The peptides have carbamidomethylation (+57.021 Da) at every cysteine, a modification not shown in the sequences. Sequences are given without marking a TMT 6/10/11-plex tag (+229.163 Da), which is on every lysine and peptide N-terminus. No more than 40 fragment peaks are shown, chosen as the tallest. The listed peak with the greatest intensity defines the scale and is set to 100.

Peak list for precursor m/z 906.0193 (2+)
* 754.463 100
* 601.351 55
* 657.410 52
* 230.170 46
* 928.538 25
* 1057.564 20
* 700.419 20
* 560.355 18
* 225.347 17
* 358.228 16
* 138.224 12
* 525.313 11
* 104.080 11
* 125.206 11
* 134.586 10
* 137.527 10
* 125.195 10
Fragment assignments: {"y3": 560.36, "y4": 657.41, "y5": 754.46, "b1": 358.23, "b4": 601.35, "b5": 700.42, "b7": 928.54, "b8": 1057.56, "intact tag": 230.17}
Ranking:
1) QSGVVVEEPPPSK (0.99)
Mods: only the fixed ones | Molecular formula: C75[13C]8H137N17[15N]2O25 | Matched intensity: 79% | Bond coverage: 7 of 12 | Species: Homo sapiens | Residues whose order the peaks leave open: S2-V4, V6-E7, P11-K13

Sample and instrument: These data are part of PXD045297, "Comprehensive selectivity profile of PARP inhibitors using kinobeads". Species sampled: Homo sapiens. Sample details: material: lysate mix of HEK293, K-562, HepG2 cells and placenta; method: kinobeads pull-down, TMT labelled. The sample was digested using trypsin.